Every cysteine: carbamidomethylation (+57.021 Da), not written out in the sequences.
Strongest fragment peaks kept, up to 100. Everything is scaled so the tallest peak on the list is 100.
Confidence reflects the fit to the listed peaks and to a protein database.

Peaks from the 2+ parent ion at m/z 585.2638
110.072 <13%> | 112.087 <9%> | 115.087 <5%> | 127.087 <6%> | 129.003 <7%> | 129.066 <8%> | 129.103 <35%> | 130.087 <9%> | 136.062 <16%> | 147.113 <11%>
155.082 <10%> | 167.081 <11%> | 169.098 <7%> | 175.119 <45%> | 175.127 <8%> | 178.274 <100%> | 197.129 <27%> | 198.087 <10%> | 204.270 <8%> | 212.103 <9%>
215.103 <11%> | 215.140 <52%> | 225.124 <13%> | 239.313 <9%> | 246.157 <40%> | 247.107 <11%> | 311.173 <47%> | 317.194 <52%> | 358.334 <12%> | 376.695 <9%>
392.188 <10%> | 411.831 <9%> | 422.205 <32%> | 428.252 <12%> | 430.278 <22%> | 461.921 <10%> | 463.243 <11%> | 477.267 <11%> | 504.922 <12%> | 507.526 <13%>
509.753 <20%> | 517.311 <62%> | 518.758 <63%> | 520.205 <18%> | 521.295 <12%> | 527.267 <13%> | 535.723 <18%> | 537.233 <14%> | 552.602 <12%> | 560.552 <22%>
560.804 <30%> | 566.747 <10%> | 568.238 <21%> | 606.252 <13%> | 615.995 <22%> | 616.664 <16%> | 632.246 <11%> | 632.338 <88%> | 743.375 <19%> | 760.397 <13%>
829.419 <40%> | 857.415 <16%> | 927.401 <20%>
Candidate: EIS[+79.9663]QDSLAAR, probability 0.99
Modified residues: phosphorylation on S3
Precursor mass error: +0.4 ppm
Backbone bonds with an ion: 8 of 9
Stretches of unproven order: E1-I2
Fragment annotation: y1 175.119, y2 246.157, y3 317.194, y4 430.278, y5 517.311, y6 632.338, y7 760.397, y8 927.401, y7-17 743.375, y8-98 829.419, b2-18 225.124, a2 215.140, imm R-17 112.087

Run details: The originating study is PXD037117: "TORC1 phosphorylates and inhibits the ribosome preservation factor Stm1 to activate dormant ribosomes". Species listed for the study: Saccharomyces cerevisiae and Homo sapiens. Conditions of this sample: extract: phosphopeptides (Fe(III)-IMAC enrichment). Acquisition instrument: Orbitrap Fusion Lumos.